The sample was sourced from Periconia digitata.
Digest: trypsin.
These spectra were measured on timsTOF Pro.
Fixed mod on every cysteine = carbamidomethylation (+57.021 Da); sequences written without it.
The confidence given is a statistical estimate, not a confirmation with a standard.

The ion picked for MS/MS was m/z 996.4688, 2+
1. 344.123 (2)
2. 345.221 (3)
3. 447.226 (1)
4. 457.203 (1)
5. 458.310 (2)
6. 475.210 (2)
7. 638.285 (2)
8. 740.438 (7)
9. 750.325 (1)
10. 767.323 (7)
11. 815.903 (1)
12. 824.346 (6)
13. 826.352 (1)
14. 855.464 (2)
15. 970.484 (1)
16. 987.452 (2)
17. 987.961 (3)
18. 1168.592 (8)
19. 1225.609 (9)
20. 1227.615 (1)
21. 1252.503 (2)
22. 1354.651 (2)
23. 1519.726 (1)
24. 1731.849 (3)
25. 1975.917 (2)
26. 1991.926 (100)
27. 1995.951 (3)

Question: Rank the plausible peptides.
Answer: METLYEGPTDDPNAIGIR, confident

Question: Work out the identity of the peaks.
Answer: 344.123 [b3-H2O]; 345.221 [y3]; 458.310 [y4]; 638.285 [b5]; 740.438 [y7]; 767.323 [b6]; 815.903 [y15(2+)]; 824.346 [b7]; 855.464 [y8]; 970.484 [y9]; 987.452 [precursor-H2O(2+)]; 987.961 [precursor-NH3(2+)]; 1168.592 [y11]; 1225.609 [y12]; 1252.503 [b11]; 1354.651 [y13]; 1731.849 [y16]; 1991.926 [precursor]

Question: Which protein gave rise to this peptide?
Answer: Elongation factor 2 (PDIGIT_LOCUS278, A0A9W4XJB9), residues 353 to 370.

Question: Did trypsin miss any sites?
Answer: No.

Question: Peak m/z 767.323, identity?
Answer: The peak at m/z 767.323 is assigned to b6, which represents the first 6 residues (METLYE), charge 1+.